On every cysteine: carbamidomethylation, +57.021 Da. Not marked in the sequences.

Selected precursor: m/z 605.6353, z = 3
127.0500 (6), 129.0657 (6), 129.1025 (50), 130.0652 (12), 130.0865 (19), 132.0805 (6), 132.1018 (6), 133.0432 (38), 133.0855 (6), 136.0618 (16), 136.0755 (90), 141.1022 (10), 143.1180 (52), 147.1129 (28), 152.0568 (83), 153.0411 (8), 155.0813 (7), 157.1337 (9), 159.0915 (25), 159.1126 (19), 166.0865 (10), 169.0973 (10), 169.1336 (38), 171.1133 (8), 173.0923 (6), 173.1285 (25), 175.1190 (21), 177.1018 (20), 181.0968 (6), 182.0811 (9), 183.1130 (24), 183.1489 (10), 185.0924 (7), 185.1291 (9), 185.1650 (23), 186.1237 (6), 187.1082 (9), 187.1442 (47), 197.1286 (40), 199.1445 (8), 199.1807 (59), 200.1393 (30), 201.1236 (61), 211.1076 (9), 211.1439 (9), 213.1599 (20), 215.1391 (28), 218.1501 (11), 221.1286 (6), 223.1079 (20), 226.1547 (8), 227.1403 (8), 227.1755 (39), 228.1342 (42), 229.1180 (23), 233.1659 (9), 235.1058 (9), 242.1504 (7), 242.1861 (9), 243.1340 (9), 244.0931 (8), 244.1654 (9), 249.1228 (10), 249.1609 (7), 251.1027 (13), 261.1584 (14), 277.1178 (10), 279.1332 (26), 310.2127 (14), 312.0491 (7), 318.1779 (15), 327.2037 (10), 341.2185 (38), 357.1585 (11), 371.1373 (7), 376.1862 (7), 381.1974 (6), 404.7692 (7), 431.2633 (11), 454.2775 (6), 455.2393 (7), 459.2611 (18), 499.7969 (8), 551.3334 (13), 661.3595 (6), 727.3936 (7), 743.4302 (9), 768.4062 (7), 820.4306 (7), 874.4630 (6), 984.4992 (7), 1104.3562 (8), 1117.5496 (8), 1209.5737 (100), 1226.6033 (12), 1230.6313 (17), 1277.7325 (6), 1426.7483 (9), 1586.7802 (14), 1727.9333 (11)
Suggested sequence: EVCPVLDQFLCHVAK
Assignment confidence: 90%
Not ruled out: nothing close
Mods: only the fixed ones | Formula: C80H127N21O23S2 | Precursor mass error: -0.8 ppm | Explained intensity: 20% | Cleavages seen: 10 of 14 | Neutral mass: 1813.884 Da | Residues whose order the peaks leave open: E1-V2, P4-V5, D7-Q8, L10-C11
Identified fragments: 201.1236 -> a2 | 129.1025 -> y1-H2O | 133.0432 -> C(cam) immonium | 200.1393 -> y2-H2O | 147.1129 -> y1 | 229.1180 -> b2 | 159.1126 -> y3^2 | 130.0865 -> y1-NH3 | 1230.6313 -> y10 | 1586.7802 -> y13 | 218.1501 -> y2 | 1426.7483 -> y12 | 211.1076 -> b2-H2O | 1117.5496 -> y9 | 371.1373 -> b3-H2O | 727.3936 -> y6 | 874.4630 -> y7 | 454.2775 -> y4

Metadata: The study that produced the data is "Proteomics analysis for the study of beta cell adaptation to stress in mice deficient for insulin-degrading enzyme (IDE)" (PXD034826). Source organism: Mus musculus. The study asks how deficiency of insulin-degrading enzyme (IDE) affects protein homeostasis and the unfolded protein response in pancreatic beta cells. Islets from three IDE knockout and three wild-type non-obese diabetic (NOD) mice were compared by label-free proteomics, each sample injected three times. The sample: strain: NOD; material: pancreatic islets. The peptides result from digestion with trypsin. Acquisition was done on timsTOF. Charge deconvolution was applied to those fragments whose charge was readable.